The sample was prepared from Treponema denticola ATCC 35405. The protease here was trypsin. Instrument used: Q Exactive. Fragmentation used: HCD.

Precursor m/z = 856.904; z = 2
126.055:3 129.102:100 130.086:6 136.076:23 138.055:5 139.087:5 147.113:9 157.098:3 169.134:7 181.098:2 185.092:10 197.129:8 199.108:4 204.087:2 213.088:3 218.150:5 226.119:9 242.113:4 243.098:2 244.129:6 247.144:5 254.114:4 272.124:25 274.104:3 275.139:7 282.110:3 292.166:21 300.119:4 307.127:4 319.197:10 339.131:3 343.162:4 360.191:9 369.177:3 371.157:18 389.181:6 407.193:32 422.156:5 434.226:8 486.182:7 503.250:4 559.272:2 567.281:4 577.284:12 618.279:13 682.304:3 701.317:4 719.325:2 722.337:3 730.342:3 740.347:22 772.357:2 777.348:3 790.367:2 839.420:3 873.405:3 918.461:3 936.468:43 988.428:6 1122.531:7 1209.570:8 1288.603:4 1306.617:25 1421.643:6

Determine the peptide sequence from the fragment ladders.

The precursor at m/z 856.904, charge 2+, has a neutral mass of 1711.793 Da.

y series read C-terminus first; origin at water plus a proton (19.018):
y1 147.113: +128.095 = K
y2 218.150: +71.037 = A
y3 319.197: +101.047 = T
y4 434.226: +115.029 = D
y5 577.284: +143.058 = E(+14.02)
y6 740.347: +163.063 = Y
y7 839.420: +99.073 = V
y8 936.468: +97.048 = P
y? 1122.531: +186.063 = a gap that may be W, or A + D, or E + G (this step gives no order)
y? 1209.570: +87.039 = S
y? 1306.617: +97.047 = P
y? 1421.643: +115.026 = D
Remainder from the last y ion to MH+: 291.16 = a gap that may be K + Y (this step gives no order)

b series from the N-terminal end, starting value H+ (1.007):
b2 292.166: +291.159 = a gap that may be K + Y (this step gives no order)
b3 407.193: +115.027 = D
b? 777.348: +370.155 = a gap (residues unknown)

Together the steps give [gap 291.159]DPS[gap 186.063]PVYE[Methyl]DTAK, with each open stretch written as its mass.

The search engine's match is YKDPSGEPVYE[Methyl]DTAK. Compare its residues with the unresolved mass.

291.159 = YK (calculated 291.158)
186.063 = GE (calculated 186.064)
Its calculated mass is 1711.794 Da, and the precursor gives 1711.793.

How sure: fairly high, 90%
Fragment assignments: 129.102 -> y1-H2O; 936.468 -> y8; 407.193 -> b3; 1306.617 -> y12; 136.076 -> immonium Y; 740.347 -> y6; 292.166 -> b2; 371.157 -> int PSGE; 618.279 -> int PVYE[Methyl]D; 577.284 -> y5; 319.197 -> y3; 185.092 -> int PS; 147.113 -> y1; 360.191 -> int PVY; 434.226 -> y4; 197.129 -> int PV; 1209.570 -> y11; 275.139 -> b2-NH3; 169.134 -> int PV-CO; 1122.531 -> y10; 244.129 -> int KD; 1421.643 -> y13; 130.086 -> y1-NH3; 422.156 -> int YE[Methyl]D; 218.150 -> y2; 307.127 -> int YE[Methyl]; 1288.603 -> y12-H2O; 567.281 -> int PSGEPV; 503.250 -> int PVYE[Methyl]; 242.113 -> int PSG; 300.119 -> int DPS; 157.098 -> int PS-CO; 918.461 -> y8-H2O; 777.348 -> b7; 839.420 -> y7; 213.088 -> int DP; 282.110 -> int DPS-H2O; 274.104 -> int SGE; 722.337 -> y6-H2O; 559.272 -> y5-H2O; 719.325 -> int PVYE[Methyl]DT